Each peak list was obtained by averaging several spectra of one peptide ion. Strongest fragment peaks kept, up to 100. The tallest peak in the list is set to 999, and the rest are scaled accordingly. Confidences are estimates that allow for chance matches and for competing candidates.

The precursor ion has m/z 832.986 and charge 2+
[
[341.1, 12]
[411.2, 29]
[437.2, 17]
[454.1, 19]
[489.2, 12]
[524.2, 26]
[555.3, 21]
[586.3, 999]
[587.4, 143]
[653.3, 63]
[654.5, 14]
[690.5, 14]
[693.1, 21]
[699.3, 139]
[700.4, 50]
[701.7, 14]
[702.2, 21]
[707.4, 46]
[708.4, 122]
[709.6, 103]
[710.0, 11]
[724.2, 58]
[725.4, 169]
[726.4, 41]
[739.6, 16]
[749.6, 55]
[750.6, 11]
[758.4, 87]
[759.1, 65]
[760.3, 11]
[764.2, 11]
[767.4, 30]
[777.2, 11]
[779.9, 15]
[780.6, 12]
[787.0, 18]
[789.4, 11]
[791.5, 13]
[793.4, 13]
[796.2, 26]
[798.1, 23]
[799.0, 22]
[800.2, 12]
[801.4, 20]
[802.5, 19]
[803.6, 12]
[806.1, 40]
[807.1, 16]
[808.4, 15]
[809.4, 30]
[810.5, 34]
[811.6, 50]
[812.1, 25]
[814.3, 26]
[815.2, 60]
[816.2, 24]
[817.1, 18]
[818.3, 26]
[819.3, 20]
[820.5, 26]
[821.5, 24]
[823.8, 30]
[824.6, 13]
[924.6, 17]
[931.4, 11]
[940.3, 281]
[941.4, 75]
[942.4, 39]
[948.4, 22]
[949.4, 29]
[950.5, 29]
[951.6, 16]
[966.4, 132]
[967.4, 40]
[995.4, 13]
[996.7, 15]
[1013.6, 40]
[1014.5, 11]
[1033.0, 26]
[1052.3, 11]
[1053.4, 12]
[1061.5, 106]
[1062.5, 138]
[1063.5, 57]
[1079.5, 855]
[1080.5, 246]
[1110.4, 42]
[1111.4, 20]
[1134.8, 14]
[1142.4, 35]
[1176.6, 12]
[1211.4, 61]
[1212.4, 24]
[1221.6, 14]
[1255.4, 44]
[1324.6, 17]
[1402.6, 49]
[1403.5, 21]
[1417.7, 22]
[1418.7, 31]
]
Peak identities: y5 = 586.3, b10 = 1079.5, y8 = 940.3, b10 isotope = 1080.5, b7 = 725.4, y5 isotope = 587.4, y6 = 699.3, b10-NH3 = 1062.5, b9 = 966.4, b7-NH3 = 708.4, b10-H2O = 1061.5, y8 isotope = 941.4, y11 = 1211.4, b10-NH3 isotope = 1063.5, y6 isotope = 700.4, b13 = 1402.6, b7-H2O = 707.4, y10 = 1110.4, b7 isotope = 726.4, b9 isotope = 967.4, y7-H2O = 809.4, b9-NH3 = 949.4, b8-H2O = 820.5, y11 isotope = 1212.4, b9-H2O = 948.4, b5 = 555.3, b13 isotope = 1403.5, y10 isotope = 1111.4
Best hit: LNLLTGLLQLPPELM (99%)
Calculated monoisotopic mass: 1663.9583 Da
Cleavages seen: 6 of 14
Protein match: 2-oxoadipate dehydrogenase complex component E1 (Dhtkd1, Q4KLP0)
Protein positions: 227-241

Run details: Sample from Rattus norvegicus. Fragmented using CID. Fragments were measured at unit resolution, so match them within 0.5 m/z.